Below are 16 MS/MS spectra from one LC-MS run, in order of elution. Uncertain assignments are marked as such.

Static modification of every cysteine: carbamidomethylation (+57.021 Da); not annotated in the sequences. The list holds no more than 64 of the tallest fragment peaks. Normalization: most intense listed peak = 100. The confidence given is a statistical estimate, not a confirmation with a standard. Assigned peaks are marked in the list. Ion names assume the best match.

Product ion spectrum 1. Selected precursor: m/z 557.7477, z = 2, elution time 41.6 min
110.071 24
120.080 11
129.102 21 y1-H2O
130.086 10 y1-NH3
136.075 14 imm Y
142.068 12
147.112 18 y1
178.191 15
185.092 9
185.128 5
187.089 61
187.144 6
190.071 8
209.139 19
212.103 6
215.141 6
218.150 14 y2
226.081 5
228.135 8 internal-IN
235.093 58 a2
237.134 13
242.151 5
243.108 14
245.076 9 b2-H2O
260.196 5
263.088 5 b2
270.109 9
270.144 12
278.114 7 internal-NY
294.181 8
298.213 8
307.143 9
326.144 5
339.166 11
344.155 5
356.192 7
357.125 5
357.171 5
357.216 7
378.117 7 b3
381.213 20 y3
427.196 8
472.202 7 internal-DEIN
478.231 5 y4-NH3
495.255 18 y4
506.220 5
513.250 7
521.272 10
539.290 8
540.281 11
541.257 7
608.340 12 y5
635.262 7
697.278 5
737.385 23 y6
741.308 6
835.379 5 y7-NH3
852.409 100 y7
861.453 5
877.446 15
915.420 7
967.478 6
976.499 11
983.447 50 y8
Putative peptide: MMDEINYAK
Confidence: confident
Could also be: none in contention
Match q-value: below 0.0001; Residues whose order the peaks leave open: none

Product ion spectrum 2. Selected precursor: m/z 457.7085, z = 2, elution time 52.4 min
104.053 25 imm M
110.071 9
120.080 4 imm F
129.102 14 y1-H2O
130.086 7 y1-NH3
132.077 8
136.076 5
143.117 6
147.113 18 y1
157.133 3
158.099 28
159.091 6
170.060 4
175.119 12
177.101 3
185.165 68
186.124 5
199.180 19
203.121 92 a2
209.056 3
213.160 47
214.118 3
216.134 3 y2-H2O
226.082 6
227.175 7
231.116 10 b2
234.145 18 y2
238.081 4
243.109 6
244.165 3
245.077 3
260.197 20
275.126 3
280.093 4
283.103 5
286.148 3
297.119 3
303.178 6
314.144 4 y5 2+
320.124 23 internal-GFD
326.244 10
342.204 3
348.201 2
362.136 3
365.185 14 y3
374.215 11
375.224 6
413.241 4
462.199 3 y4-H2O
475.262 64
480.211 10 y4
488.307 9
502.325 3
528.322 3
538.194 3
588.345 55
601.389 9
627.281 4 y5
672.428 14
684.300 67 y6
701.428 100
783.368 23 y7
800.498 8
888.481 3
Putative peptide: MVGFDMSK
Confidence: confident
Could also be: none in contention
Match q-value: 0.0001; Residues whose order the peaks leave open: none
Looks chimeric with: LVIITAGAR (2+), giving y1 175.119, b2 213.160, y3 303.178, b3 326.244, y4 374.215, y5 475.262, y6 588.345, y7 701.428, y8 800.498

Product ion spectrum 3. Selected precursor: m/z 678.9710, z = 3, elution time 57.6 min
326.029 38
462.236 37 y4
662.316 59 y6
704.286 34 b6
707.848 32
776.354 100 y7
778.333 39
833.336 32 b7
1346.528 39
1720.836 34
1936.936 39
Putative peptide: SELQDMEAQQVNEAESAR
Confidence: fairly confident
Could also be: none in contention
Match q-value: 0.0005; Residues whose order the peaks leave open: S1-M6, A8-V11, E13-A14, E15-R18

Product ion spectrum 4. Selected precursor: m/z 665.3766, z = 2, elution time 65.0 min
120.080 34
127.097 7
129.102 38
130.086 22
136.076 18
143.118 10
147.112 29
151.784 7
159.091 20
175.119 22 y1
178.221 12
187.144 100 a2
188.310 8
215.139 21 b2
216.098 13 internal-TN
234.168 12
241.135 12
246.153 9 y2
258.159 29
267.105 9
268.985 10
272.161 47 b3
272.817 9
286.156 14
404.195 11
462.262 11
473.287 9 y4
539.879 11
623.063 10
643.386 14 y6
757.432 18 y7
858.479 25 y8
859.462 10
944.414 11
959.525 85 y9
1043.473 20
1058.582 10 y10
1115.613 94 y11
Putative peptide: TIGVTTNGINLAR
Confidence: confident
Could also be: none in contention
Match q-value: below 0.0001; Residues whose order the peaks leave open: T1-I2, G8-I9, N10-L11

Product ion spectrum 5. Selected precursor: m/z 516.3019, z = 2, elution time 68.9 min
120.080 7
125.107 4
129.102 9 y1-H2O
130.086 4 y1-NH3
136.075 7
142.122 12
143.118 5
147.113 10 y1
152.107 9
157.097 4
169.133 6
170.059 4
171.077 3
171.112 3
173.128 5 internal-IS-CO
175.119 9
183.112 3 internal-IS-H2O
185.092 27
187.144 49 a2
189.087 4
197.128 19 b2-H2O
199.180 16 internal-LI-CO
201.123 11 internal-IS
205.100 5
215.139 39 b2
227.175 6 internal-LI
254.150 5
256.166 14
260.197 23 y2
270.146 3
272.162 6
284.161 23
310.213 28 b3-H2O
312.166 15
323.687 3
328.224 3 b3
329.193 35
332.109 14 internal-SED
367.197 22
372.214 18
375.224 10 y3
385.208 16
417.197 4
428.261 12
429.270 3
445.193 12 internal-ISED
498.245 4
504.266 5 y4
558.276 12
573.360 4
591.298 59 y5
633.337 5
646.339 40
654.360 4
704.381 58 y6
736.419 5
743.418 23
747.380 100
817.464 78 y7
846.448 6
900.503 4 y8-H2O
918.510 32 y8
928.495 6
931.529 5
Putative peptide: LTLISEDIK
Confidence: confident
Could also be: none in contention
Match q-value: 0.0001; Residues whose order the peaks leave open: none

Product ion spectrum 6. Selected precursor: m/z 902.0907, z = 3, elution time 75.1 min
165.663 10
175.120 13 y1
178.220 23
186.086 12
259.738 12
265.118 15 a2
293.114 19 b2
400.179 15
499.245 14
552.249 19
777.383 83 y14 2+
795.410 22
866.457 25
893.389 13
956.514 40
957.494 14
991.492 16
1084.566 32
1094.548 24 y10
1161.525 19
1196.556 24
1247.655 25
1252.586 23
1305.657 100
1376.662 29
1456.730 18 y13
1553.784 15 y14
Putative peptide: YEACLSLEGQPPHQGQCVAFVTGR
Confidence: tentative
Could also be: none in contention

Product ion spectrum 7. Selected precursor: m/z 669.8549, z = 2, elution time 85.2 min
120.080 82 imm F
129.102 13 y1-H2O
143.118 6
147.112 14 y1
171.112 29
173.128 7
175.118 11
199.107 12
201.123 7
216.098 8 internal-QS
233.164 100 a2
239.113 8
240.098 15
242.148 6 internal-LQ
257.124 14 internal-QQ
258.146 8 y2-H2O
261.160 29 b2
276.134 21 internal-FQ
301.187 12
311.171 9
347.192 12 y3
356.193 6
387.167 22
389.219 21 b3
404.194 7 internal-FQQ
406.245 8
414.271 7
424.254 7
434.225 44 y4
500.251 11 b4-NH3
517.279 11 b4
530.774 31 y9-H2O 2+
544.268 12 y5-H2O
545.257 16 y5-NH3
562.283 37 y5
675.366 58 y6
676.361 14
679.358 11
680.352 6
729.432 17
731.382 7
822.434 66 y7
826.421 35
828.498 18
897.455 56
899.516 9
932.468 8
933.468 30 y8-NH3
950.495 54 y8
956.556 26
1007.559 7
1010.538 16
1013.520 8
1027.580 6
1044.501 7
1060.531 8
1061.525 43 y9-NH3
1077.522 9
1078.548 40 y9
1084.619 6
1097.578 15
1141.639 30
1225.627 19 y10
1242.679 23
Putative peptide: LFQQFLQSAEK
Confidence: confident
Could also be: none in contention
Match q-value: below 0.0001; Residues whose order the peaks leave open: A9-E10

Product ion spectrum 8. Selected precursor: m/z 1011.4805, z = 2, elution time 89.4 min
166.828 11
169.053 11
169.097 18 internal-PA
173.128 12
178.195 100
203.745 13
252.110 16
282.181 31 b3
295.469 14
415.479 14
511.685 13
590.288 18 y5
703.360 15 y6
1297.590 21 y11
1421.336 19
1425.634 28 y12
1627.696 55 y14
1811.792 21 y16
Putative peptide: LPAISDQDMNAYLAEQSR
Confidence: fairly confident
Could also be: none in contention
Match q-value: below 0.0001; Residues whose order the peaks leave open: L1-P2, S5-D6, D8-Y12, A14-R18

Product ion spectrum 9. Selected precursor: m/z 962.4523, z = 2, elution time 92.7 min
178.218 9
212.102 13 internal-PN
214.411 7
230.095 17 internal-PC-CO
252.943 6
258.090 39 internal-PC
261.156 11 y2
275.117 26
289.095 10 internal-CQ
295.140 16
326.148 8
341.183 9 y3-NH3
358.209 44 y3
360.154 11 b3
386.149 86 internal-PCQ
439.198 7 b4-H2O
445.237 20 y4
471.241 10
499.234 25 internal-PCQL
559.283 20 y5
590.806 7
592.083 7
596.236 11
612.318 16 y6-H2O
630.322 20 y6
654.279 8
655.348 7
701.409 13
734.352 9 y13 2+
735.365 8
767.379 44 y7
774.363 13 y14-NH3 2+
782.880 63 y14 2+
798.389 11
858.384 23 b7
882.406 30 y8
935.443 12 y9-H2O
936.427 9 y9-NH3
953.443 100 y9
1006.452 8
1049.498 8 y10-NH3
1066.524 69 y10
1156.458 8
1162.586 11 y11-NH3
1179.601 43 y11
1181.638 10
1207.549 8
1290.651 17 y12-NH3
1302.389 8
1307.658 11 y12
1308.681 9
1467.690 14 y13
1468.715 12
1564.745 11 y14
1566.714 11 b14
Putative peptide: (pyro)-QFTPCQLLADHANSPNK
Confidence: confident
Could also be: none in contention
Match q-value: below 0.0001; Residues whose order the peaks leave open: Q1-T3, N16-K17

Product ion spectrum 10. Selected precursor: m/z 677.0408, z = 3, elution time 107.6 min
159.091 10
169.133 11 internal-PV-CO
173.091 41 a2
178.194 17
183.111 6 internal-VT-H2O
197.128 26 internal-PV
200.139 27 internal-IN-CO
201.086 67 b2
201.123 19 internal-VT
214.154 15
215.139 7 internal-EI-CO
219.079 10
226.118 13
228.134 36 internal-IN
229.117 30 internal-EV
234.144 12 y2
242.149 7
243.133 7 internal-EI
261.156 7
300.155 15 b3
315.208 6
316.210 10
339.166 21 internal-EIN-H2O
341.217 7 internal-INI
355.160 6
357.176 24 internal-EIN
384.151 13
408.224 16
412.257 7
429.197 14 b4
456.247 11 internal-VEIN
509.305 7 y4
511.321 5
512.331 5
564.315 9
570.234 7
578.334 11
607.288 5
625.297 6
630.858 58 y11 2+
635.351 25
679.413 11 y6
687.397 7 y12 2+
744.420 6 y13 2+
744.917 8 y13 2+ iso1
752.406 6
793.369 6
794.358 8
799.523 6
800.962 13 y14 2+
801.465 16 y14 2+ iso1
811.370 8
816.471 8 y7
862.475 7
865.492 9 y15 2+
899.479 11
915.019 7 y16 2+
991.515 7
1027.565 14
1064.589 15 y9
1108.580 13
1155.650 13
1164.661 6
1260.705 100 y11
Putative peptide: AEVEINIPVTFHGLFKKS
Confidence: confident
Could also be: none in contention
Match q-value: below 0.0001; Residues whose order the peaks leave open: A1-E2, P8-V9, T10-F11, G13-L14, F15-K16, K17-S18

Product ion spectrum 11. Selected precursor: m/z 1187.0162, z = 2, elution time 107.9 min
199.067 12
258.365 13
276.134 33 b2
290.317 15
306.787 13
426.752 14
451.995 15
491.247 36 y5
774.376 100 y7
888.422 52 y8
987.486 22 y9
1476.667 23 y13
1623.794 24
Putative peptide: FQACNEFSECLVNPWSGEAK
Confidence: fairly confident
Could also be: none in contention
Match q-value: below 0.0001; Residues whose order the peaks leave open: F1-Q2, A3-F7, S8-L11, P14-W15, S16-K20

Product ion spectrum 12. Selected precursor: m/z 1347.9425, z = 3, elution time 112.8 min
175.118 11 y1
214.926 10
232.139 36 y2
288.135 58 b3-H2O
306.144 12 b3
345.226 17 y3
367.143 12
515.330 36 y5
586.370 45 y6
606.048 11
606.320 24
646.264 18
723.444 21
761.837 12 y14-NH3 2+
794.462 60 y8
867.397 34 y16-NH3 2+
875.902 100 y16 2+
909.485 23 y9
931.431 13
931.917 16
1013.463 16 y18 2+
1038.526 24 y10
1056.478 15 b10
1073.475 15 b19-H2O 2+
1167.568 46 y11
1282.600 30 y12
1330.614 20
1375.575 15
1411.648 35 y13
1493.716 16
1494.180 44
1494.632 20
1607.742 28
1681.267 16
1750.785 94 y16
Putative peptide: ASFMGSTFNISLNKEEMEFQPNQEDEEDAHAGIIGR
Confidence: fairly confident
Could also be: none in contention
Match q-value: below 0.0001; Residues whose order the peaks leave open: A1-F3, M4-I10, S11-E18, F19-Q20, P21-Q23, A29-H30, G32-I33

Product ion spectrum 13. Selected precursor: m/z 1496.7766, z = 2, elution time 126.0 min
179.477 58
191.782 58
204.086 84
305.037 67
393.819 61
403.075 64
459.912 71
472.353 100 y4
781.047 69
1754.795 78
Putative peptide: IDGSLVIRPYTPVTSDEDQGYVDLVIK
Confidence: tentative
Could also be: none in contention

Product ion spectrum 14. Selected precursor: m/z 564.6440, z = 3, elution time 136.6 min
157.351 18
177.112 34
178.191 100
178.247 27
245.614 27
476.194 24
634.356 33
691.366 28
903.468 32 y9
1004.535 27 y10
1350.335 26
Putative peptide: VSFLQITGGALEESLK
Confidence: tentative
Could also be: none in contention

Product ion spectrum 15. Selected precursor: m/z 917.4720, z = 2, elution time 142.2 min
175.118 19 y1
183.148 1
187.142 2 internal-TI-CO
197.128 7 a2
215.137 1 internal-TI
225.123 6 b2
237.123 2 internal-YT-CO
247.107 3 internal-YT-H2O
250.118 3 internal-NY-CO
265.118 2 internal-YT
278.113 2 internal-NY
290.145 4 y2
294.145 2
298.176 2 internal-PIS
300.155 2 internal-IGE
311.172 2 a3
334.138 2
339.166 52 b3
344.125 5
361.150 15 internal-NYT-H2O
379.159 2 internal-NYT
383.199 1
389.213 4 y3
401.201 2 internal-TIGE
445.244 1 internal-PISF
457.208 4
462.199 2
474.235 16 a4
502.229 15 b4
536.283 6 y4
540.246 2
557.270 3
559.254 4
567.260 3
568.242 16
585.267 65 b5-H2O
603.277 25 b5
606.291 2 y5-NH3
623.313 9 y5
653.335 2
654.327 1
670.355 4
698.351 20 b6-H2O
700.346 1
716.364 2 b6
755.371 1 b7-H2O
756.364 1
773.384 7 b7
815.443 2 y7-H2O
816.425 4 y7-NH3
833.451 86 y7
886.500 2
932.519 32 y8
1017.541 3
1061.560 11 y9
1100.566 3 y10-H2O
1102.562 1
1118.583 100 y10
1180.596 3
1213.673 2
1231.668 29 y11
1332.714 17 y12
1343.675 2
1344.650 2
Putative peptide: (pyro)-QLNYTIGEVPISFVDR
Confidence: confident
Could also be: none in contention
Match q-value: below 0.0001; Residues whose order the peaks leave open: Q1-L2, P10-I11

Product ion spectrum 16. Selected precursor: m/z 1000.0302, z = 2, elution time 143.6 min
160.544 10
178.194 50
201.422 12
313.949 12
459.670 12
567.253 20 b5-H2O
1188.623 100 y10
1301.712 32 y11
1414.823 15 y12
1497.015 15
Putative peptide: EPNPFLLPTMEVETLIR
Confidence: tentative
Could also be: none in contention

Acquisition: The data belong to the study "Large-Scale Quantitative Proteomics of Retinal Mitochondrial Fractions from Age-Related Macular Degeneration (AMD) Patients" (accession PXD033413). Species of origin: Homo sapiens. Recorded for this sample: material: retinal pigment epithelium, organelle-enriched fraction; clinical group: early AMD (Minnesota Grading System stage 2). The digesting enzyme was trypsin. The instrument was Orbitrap Fusion Lumos.